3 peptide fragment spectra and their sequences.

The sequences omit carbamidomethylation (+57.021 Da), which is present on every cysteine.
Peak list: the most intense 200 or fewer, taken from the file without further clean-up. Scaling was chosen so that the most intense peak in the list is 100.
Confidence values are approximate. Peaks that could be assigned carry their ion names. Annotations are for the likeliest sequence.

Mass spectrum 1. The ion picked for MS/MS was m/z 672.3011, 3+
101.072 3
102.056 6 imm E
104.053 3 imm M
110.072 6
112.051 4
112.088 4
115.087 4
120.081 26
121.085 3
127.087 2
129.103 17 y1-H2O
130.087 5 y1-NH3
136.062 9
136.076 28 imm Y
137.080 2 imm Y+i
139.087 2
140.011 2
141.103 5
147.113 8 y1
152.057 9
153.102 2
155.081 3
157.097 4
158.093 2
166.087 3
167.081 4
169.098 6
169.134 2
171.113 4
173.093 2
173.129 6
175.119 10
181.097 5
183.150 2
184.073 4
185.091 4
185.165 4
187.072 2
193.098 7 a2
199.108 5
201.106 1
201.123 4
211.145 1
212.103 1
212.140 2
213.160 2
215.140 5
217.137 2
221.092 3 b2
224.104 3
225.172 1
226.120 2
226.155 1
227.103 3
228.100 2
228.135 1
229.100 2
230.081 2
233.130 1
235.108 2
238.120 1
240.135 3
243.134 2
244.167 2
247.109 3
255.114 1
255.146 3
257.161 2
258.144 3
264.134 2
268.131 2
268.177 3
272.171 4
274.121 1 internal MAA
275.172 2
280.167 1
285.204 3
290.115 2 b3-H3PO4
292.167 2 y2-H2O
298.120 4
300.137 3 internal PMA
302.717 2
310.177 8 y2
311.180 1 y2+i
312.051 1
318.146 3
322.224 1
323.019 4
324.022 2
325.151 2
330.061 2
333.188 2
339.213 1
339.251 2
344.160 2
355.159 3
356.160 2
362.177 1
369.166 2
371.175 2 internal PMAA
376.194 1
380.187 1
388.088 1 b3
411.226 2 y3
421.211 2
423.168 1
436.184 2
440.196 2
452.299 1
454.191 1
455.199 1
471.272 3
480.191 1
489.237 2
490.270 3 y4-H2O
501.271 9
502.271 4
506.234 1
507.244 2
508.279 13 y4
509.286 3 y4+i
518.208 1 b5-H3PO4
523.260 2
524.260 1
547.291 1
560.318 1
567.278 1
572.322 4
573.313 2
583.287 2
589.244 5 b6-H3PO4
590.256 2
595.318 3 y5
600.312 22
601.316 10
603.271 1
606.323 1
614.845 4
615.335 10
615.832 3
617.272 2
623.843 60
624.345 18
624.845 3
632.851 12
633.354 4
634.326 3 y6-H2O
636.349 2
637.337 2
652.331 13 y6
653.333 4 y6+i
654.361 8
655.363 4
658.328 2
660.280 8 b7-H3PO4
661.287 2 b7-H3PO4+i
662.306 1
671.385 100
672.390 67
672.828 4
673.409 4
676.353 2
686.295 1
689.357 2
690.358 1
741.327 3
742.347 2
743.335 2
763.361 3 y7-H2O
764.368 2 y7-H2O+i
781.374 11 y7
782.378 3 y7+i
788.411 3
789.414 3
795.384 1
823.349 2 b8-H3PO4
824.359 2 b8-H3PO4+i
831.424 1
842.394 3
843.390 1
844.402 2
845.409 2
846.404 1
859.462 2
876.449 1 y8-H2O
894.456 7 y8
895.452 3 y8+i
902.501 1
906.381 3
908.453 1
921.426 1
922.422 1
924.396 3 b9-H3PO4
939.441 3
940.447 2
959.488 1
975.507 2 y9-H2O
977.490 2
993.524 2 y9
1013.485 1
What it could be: {"GYS[Phospho]PMAAYTVIEGSPTYK": 0.95}

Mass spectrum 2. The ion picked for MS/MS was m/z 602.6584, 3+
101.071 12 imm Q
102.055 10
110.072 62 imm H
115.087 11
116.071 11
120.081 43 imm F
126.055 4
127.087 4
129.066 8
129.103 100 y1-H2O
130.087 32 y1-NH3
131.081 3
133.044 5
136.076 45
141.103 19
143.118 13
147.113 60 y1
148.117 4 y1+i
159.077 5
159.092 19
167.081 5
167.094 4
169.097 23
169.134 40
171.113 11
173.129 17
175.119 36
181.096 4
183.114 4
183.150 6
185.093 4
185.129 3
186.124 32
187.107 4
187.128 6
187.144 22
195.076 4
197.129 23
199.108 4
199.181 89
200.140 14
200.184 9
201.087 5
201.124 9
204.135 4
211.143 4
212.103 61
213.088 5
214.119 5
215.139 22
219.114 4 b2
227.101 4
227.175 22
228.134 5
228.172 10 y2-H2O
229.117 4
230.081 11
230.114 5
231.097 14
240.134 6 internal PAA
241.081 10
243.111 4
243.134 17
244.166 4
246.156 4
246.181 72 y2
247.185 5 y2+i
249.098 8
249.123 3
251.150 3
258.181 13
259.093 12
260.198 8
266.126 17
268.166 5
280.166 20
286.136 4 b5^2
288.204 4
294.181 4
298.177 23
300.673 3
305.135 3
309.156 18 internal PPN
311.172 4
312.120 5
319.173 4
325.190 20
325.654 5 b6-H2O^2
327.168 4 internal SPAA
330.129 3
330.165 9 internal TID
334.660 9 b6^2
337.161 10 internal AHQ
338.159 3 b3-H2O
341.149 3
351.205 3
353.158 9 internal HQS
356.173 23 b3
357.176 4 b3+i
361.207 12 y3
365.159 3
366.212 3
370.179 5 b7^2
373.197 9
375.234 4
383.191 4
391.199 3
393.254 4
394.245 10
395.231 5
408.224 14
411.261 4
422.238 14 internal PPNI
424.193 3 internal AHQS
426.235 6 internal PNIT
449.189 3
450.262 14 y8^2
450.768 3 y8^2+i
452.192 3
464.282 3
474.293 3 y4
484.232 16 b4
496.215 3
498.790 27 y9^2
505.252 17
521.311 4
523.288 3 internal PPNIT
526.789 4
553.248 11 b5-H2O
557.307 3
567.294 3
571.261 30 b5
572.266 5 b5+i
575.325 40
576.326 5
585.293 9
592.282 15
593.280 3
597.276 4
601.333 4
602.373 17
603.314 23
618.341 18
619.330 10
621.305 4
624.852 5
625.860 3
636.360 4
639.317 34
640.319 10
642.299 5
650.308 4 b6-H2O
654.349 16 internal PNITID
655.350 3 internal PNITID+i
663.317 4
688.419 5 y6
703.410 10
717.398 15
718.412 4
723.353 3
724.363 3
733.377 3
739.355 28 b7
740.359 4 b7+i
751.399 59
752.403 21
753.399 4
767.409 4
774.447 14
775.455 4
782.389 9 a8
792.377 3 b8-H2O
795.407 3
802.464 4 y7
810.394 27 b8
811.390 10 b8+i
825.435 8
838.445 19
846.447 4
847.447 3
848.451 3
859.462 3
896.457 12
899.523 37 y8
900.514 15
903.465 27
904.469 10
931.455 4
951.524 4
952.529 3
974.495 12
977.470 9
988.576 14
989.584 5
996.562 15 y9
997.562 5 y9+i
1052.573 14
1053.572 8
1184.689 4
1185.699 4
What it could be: {"FAHQSPAAPPNITIDVK": 0.99}

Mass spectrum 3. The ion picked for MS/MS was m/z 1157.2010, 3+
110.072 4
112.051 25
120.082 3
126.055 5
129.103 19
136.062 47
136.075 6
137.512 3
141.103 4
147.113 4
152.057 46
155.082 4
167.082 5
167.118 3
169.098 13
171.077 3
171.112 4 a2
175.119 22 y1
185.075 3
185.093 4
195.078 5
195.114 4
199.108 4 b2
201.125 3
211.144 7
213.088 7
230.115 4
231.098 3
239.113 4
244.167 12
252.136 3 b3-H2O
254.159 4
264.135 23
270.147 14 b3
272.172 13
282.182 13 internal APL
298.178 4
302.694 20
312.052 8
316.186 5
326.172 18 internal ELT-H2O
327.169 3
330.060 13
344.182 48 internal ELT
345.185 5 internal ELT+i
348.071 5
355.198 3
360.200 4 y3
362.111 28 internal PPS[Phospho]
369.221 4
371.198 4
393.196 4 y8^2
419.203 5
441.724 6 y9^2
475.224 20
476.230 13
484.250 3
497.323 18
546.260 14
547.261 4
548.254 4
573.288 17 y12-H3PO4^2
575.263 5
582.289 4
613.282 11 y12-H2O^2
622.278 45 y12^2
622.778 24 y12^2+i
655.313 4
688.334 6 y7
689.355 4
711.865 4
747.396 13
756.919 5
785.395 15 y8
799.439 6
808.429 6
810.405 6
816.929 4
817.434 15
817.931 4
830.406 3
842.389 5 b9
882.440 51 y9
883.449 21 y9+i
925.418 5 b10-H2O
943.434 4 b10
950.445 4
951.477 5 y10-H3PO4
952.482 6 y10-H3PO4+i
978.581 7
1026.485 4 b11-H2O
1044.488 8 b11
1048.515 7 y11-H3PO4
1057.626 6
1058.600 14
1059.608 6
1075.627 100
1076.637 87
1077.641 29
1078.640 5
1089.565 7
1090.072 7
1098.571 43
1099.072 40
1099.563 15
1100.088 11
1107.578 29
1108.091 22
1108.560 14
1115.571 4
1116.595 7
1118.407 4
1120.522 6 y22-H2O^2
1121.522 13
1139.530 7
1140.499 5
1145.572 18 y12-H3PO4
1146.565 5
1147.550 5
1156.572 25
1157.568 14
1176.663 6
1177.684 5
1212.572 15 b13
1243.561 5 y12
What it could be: {"TPAPSTSEATTPAPLASDELTSTPPS[Phospho]PPPSGSGQR": 0.90}

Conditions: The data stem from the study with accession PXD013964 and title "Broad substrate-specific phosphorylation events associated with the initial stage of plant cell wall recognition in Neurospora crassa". Derived from Neurospora crassa. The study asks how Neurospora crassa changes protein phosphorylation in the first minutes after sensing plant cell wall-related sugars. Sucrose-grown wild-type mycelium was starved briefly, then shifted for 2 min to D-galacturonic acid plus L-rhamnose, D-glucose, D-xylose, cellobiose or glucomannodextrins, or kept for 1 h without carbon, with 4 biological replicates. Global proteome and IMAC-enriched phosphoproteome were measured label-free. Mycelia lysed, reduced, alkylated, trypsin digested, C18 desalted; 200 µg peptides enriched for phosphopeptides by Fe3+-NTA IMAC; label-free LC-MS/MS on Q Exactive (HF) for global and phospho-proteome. Enzyme used for proteolysis: trypsin.